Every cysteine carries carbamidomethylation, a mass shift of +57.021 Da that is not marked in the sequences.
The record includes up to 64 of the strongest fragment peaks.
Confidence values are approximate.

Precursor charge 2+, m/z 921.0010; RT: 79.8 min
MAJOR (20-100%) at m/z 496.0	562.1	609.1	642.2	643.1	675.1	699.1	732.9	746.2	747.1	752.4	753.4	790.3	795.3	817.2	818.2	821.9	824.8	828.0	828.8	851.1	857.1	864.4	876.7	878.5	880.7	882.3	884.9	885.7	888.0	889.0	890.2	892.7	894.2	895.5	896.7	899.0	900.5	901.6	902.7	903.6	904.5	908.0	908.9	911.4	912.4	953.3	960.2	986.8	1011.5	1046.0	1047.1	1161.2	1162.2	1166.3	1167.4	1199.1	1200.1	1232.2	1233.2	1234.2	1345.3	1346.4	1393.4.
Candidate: IPATLIADSAAAALMQAGR - 99%
Modifications: none
Elemental formula: C79H137N23O25S
Calculated mass: 1839.9877 Da
Cleavages seen: 11 of 18
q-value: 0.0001
Neutral mass: 1839.987 Da
What each peak is:
888.0 y9
675.1 y6
562.1 y5
746.2 y7
1232.2 y13
817.2 y8
1161.2 y12
864.4 y18++
747.1 y7 isotope
1162.2 y12 isotope
818.2 y8 isotope
795.3 b8
1345.3 y14
1166.3 b13
496.0 b5
953.3 b10
609.1 b6
1167.4 b13 isotope
882.3 b9

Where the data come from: Protein cleavage by trypsin. Peptide fragmentation: CID. Fragment tolerance: 0.5 m/z.